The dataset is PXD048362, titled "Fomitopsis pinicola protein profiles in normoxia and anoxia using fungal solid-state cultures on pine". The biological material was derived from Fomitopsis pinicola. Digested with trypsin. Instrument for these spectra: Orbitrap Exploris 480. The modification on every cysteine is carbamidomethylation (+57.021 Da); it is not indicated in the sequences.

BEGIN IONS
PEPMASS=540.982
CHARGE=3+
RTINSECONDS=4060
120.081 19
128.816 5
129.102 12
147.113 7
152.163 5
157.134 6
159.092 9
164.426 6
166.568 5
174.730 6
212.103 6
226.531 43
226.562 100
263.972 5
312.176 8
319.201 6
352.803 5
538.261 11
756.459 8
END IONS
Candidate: LDTAHILTPNLLATK (confidence 0.90)
Mods: none; Calculated monoisotopic mass: 1619.9247 Da; Cleavages seen: 4 of 14; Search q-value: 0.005; Residues the ladder does not order: L1-H5, I6-T8, P9-L12, A13-T14
Peak assignments:
129.10 y_1-18
538.26 b_5
756.46 y_7
147.11 y_1
319.20 y_3